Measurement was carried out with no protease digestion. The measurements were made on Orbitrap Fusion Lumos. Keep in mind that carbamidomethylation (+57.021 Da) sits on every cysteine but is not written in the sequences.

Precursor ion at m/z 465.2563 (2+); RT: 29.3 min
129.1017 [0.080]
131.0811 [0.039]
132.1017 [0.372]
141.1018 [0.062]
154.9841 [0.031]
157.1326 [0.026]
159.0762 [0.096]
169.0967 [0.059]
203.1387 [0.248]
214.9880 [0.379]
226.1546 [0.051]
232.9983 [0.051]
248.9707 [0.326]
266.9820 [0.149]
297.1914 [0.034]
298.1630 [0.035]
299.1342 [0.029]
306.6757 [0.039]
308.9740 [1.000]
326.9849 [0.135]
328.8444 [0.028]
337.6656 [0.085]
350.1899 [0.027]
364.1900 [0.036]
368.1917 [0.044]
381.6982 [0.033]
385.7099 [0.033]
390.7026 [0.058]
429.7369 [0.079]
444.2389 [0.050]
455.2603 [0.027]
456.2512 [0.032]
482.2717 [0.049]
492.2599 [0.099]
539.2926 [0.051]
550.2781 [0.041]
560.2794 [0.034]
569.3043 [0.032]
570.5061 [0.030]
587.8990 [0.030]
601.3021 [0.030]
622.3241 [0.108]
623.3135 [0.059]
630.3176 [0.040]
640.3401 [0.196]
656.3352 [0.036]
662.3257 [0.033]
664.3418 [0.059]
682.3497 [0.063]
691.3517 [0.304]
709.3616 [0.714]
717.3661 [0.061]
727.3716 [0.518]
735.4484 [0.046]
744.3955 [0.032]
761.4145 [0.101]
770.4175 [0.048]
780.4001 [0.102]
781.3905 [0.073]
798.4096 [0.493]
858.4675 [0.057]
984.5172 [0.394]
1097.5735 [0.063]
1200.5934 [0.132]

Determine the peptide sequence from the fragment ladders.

Precursor record: m/z 465.2563 | charge 2+ | neutral mass 928.498 Da.

y-ion series, C-terminus onward, starting at 19.018 (water plus a proton):
y1 132.1017: +113.0839 = L/I
y2 203.1387: +71.0370 = A
y ion 761.4145: +558.2758 = a gap, not read here
y ion 858.4675: +97.0530 = P
The whole peptide (MH+) lies 71.04 above the last y ion, matching A

The b-ion series, read from the N-terminus, with a start of 1.007 (one proton):
b2 169.0967: +168.0894 = a gap that could be A + P
b3 297.1914: +128.0947 = K
b5 482.2717: +185.0803 = a gap that could be A + N, or G + Q
b6 539.2926: +57.0209 = G
b7 640.3401: +101.0475 = T
b8 727.3716: +87.0315 = S
b9 798.4096: +71.0380 = A
Mass difference, last b ion to MH+ minus H2O: 113.09 = L/I

So far the sequence reads APK<185.0803>GTSAL, with masses in place of the unread parts. Any L could be I.

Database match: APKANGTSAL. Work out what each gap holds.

The gap of 185.0803 is AN, calculated 185.080.
Whole peptide: calculated 928.498 Da, measured 928.498.

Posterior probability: 0.99
Peak identities:
* 132.1017 = y1
* 203.1387 = y2
* 761.4145 = y8
* 858.4675 = y9
* 429.7369 = y9^2
* 169.0967 = b2
* 297.1914 = b3
* 482.2717 = b5
* 539.2926 = b6
* 640.3401 = b7
* 727.3716 = b8
* 364.1900 = b8^2
* 798.4096 = b9
* 622.3241 = b7-H2O
* 623.3135 = b7-NH3
* 709.3616 = b8-H2O
* 780.4001 = b9-H2O
* 390.7026 = b9-H2O^2
* 141.1018 = a2
* 770.4175 = a9
* 456.2512 = parent-H2O^2
* 131.0811 = internal GT-CO
* 159.0762 = internal GT
* 226.1546 = internal PK
* 569.3043 = internal PKANGT